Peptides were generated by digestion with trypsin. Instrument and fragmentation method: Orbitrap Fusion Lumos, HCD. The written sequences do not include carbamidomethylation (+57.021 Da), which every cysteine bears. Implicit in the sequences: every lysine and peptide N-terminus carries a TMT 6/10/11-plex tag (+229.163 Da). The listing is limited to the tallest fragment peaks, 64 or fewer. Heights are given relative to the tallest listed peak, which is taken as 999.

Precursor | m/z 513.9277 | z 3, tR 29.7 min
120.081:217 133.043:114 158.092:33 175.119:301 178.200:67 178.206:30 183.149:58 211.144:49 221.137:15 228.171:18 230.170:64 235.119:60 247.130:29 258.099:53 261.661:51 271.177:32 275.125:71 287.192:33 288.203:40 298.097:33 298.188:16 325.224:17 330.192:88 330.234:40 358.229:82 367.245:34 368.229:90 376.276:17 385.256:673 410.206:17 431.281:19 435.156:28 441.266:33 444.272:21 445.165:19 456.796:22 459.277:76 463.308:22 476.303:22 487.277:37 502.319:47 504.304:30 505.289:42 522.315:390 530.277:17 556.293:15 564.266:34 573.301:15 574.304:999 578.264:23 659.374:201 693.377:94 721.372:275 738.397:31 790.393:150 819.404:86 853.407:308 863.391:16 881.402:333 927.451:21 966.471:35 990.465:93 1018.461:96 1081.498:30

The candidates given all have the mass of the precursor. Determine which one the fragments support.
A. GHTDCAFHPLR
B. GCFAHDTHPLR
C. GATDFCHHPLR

Result: C, GATDFCHHPLR.

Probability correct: 0.99
Annotation: 175.119 is y1, 288.203 is y2, 385.256 is y3, 522.315 is y4, 261.661 is y4++, 659.374 is y5, 330.192 is y5++, 819.404 is y6, 410.206 is y6++, 966.471 is y7, 1081.498 is y8, 287.192 is b1, 358.229 is b2, 459.277 is b3, 574.304 is b4, 721.372 is b5, 881.402 is b6, 1018.461 is b7, 578.264 is b8++, 158.092 is y1-NH3, 271.177 is y2-NH3, 367.245 is y3-H2O, 368.229 is y3-NH3, 504.304 is y4-H2O, 505.289 is y4-NH3, 441.266 is b3-H2O, 556.293 is b4-H2O, 863.391 is b6-H2O, 330.234 is a2, 431.281 is a3, 693.377 is a5, 853.407 is a6, 990.465 is a7, 183.149 is int(PL-CO), 211.144 is int(PL), 235.119 is int(HP), 247.130 is int(HH-CO), 275.125 is int(HH), 298.097 is int(CH), 435.156 is int(CHH), 445.165 is int(FCH), 120.081 is imm F, 133.043 is imm C(cam), 230.170 is intact tag